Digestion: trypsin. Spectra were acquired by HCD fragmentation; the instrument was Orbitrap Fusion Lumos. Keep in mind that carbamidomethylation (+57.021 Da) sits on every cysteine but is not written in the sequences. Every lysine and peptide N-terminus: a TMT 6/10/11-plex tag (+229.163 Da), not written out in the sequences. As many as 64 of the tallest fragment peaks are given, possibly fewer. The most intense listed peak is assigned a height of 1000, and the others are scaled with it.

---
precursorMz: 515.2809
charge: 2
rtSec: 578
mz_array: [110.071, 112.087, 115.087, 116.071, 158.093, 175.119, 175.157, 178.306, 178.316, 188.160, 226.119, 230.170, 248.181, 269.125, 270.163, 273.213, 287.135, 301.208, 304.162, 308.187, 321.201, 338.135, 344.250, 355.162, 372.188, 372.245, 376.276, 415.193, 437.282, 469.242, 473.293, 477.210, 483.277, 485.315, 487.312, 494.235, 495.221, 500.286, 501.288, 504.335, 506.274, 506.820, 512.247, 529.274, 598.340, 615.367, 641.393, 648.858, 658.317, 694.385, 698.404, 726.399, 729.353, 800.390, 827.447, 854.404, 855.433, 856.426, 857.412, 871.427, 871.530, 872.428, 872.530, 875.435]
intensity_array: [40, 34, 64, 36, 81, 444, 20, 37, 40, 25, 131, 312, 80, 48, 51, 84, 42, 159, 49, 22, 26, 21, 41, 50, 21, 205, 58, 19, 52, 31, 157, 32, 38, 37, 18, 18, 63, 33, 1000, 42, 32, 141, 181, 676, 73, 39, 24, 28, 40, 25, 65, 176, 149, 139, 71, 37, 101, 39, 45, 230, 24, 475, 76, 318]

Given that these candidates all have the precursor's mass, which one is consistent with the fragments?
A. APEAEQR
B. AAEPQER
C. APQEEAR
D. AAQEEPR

Answer B: AAEPQER. The matched b and y ions number 5 for A, 10 for B, 4 for C and 6 for D.

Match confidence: high
Ion assignments: 175.119 [y1 +R] | 304.162 [y2 +E] | 529.274 [y4 +PQ] | 658.317 [y5 +E] | 729.353 [y6 +A] | 301.208 [b1 +A] | 372.245 [b2 +A] | 501.288 [b3 +E] | 598.340 [b4 +P] | 726.399 [b5 +Q] | 158.093 [y1-NH3] | 287.135 [y2-NH3] | 415.193 [y3-NH3] | 512.247 [y4-NH3] | 483.277 [b3-H2O] | 273.213 [a1] | 344.250 [a2] | 473.293 [a3] | 698.404 [a5] | 506.274 [precursor-H2O++] | 226.119 [int(PQ)] | 355.162 [int(EPQ)] | 112.087 [Imm-R-NH3] | 230.170 [tag ion]